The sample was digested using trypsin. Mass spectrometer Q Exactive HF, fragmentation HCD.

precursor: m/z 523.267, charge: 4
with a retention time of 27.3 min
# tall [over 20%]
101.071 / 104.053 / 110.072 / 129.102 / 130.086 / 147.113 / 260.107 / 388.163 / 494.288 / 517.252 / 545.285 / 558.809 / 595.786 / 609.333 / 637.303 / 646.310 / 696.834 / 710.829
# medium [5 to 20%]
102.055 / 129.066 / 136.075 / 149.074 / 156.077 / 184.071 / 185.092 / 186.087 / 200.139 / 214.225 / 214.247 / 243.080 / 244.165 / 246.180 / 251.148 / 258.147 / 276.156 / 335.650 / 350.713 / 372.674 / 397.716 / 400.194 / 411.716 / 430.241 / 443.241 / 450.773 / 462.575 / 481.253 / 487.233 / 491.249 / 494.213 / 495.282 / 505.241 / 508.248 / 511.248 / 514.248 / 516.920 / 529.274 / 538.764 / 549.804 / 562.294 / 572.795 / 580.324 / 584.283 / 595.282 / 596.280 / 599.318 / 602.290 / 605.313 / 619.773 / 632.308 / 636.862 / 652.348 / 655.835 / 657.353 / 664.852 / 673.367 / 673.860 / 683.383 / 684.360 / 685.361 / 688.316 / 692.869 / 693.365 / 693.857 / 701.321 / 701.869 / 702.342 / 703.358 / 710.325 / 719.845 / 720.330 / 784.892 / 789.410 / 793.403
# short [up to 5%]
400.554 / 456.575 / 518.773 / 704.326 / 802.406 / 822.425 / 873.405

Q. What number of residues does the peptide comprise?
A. 20 residues in total.

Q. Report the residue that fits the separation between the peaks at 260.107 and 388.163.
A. gap=128.056; residue=glutamine (Q); residue mass=128.059

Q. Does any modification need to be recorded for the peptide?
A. No reportable modification.

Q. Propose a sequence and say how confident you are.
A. MQQVGGSGQTESSLPGRSRK (confidence 99%)

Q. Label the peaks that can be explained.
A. immonium Q = 101.071; immonium E = 102.055; immonium M = 104.053; y1-H2O = 129.102; y1-NH3 = 130.086; y1 = 147.113; b2-NH3 = 243.080; b2 = 260.107; y6^2+ = 350.713; b3 = 388.163; y8^2+ = 450.773; b4 = 487.233; y9^2+ = 494.288; y10-H2O^2+ = 549.804; y10^2+ = 558.809; y11^2+ = 609.333; y12-NH3^2+ = 664.852; y12^2+ = 673.367; y13-H2O^2+ = 692.869; y13-NH3^2+ = 693.365; y13^2+ = 701.869; y16-H2O^2+ = 793.403; y16^2+ = 802.406

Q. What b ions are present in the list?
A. b2, b3 and b4.